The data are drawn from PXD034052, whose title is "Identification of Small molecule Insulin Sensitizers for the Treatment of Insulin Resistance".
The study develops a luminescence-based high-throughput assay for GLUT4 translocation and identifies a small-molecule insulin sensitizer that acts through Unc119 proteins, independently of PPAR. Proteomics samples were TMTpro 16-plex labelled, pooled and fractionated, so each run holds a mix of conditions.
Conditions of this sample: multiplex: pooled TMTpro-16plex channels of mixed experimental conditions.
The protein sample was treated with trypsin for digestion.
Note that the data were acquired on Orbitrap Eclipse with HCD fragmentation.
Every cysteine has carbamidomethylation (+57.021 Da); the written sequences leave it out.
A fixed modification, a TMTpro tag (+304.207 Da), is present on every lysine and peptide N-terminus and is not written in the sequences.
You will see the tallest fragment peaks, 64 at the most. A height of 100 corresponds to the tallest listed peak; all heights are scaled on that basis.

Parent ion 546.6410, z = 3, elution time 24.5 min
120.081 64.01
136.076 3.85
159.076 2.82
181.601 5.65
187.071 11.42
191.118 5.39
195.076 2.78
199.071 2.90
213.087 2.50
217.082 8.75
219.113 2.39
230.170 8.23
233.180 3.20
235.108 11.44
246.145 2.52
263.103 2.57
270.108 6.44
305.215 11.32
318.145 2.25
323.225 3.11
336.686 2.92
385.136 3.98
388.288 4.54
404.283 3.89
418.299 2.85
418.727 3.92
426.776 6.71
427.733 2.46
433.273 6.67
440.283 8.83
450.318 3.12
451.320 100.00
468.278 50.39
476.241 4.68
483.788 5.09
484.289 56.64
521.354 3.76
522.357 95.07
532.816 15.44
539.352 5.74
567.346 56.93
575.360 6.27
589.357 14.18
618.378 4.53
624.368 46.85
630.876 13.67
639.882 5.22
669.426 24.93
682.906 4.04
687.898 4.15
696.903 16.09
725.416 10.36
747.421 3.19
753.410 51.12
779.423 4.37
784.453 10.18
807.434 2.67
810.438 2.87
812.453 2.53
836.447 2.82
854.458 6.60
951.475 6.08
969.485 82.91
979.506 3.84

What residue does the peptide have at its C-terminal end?
Lysine (K).

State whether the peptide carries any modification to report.
The answer is no.

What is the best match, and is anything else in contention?
YVGETDFAK, high

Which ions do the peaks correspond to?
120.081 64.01 imm(F)
136.076 3.85 imm(Y)
159.076 2.82 int GE-28
181.601 5.65 n/a
187.071 11.42 int GE
191.118 5.39 int FA-28
195.076 2.78 n/a
199.071 2.90 int TD-18
213.087 2.50 n/a
217.082 8.75 int TD
219.113 2.39 int FA
230.170 8.23 n/a
233.180 3.20 n/a
235.108 11.44 int DF-28
246.145 2.52 n/a
263.103 2.57 int DF
270.108 6.44 n/a
305.215 11.32 cleaved tag
318.145 2.25 n/a
323.225 3.11 n/a
336.686 2.92 n/a
385.136 3.98 n/a
388.288 4.54 n/a
404.283 3.89 n/a
418.299 2.85 n/a
418.727 3.92 n/a
426.776 6.71 n/a
427.733 2.46 n/a
433.273 6.67 n/a
440.283 8.83 a1
450.318 3.12 n/a
451.320 100.00 y1
468.278 50.39 b1
476.241 4.68 n/a
483.788 5.09 n/a
484.289 56.64 n/a
521.354 3.76 n/a
522.357 95.07 y2
532.816 15.44 n/a
539.352 5.74 a2
567.346 56.93 b2
575.360 6.27 n/a
589.357 14.18 n/a
618.378 4.53 n/a
624.368 46.85 b3
630.876 13.67 n/a
639.882 5.22 n/a
669.426 24.93 y3
682.906 4.04 n/a
687.898 4.15 n/a
696.903 16.09 n/a
725.416 10.36 a4
747.421 3.19 n/a
753.410 51.12 b4
779.423 4.37 n/a
784.453 10.18 y4
807.434 2.67 n/a
810.438 2.87 n/a
812.453 2.53 n/a
836.447 2.82 b5-18
854.458 6.60 b5
951.475 6.08 b6-18
969.485 82.91 b6
979.506 3.84 n/a